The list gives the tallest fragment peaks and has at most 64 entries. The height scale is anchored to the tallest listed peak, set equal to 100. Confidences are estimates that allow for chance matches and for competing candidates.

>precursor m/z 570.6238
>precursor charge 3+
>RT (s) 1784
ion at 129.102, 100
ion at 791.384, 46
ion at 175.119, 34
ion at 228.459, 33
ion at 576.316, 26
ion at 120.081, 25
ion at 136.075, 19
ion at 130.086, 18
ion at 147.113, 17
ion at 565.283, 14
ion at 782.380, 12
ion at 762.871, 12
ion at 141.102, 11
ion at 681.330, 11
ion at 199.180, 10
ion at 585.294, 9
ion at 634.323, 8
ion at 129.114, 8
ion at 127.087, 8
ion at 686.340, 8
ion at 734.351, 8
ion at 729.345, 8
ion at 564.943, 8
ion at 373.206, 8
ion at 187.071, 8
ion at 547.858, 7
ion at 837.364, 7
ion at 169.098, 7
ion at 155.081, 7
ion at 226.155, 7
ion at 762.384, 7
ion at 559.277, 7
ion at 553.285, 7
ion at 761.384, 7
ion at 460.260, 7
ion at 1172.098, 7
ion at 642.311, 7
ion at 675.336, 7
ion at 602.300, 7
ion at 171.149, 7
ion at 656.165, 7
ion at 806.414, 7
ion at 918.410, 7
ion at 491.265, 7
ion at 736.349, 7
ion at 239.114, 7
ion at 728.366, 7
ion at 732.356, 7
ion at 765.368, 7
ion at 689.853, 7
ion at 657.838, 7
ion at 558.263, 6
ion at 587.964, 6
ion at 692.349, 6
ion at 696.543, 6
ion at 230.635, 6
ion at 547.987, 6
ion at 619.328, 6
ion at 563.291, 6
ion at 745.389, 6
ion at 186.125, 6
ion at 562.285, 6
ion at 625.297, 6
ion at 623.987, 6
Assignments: {"immonium R": 129.114, "b2-NH3": 169.098, "y1": 175.119, "b2": 186.125, "y3++": 230.635, "y6++": 373.206, "y3": 460.260, "y8++": 491.265, "y4-NH3": 558.263, "b11-H2O++": 559.277, "p-NH3+++": 564.943, "p-NH3+++ isotope": 565.283, "y10++": 576.316, "b13-H2O++": 681.330, "y6-NH3": 728.366, "b7": 729.345, "y6": 745.389, "y13++": 762.871, "y14-H2O++": 782.380, "y14++": 791.384}
Best match: KGEEDGLHVGLDERR
Reliability: very high
Elemental formula: C70H116N24O26 | Monoisotopic mass: 1708.8493 Da | Explained intensity: 34% | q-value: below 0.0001 | Protein: Zinc finger protein 536 (ZNF536, O15090) | Residues: 658-672 | Species: Homo sapiens | Precursor neutral mass: 1708.850 Da

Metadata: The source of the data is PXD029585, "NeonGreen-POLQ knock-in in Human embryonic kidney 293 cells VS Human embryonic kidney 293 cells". The sample under study is from Homo sapiens. Sample details: strain: HEK-293T; material: nuclear extract; extract: mNeonGreen-Trap immunoprecipitation. Digestion was done with trypsin. Fragmentation: HCD; instrument: Orbitrap Exploris 480.